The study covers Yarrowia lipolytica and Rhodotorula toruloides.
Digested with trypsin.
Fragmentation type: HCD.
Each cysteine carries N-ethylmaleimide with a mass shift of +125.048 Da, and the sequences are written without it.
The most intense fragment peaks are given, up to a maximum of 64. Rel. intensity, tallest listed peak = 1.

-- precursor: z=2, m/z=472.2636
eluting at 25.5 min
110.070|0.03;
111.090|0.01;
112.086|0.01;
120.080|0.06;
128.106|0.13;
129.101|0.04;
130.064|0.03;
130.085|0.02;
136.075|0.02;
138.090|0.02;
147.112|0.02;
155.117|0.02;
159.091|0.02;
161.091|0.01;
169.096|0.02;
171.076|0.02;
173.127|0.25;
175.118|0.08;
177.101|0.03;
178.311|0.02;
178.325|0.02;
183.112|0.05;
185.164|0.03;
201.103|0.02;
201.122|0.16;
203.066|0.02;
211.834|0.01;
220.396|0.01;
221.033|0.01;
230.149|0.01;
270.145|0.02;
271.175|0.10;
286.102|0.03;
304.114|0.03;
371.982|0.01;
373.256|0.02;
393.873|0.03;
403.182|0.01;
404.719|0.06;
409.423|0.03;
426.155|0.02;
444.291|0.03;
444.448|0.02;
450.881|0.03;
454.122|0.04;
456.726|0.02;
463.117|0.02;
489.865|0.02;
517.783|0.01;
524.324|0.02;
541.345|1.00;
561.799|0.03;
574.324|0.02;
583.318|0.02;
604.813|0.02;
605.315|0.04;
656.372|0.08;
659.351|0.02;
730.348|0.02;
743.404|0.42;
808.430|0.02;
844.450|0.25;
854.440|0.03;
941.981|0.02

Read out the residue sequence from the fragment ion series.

Taking the precursor at m/z 472.2636 with its charge of 2+, we get a neutral mass of 942.513 Da.

The y ladder begins at 19.018 (water plus a proton) and is read from the C-terminus:
y1 175.118: +156.100 = R
y3 373.256: +198.138 = maybe V + V
y4 444.291: +71.035 = A
y5 541.345: +97.054 = P
y6 656.372: +115.027 = D
y7 743.404: +87.032 = S
y8 844.450: +101.046 = T
Remainder from the last y ion to MH+: 99.07 = V

b series, N-terminal end first, starting from the mass of a proton (1.007):
b2 201.122: +200.115 = a gap, perhaps L/I + S, or T + V
b4 403.182: +202.060 = a gap, perhaps A + M, or D + S

Sequence with mass gaps: VTSDPA[gap 198.138]R.

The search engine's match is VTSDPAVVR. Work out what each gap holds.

198.138: VV, 198.137 by calculation
Calculated mass 942.513 Da; observed 942.513 Da.

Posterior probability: 99%
Peak assignments:
m/z 541.35: y5
m/z 743.40: y7
m/z 844.45: y8
m/z 173.13: a2
m/z 201.12: b2
m/z 271.18: y5 2+
m/z 175.12: y1
m/z 656.37: y6
m/z 183.11: b2-H2O
m/z 444.29: y4
m/z 286.10: int(TSD-H2O)
m/z 304.11: int(TSD)
m/z 524.32: y5-NH3
m/z 270.15: b3-H2O
m/z 169.10: int(PA)
m/z 373.26: y3
m/z 203.07: int(SD)
m/z 403.18: b4
m/z 112.09: R-NH3 immonium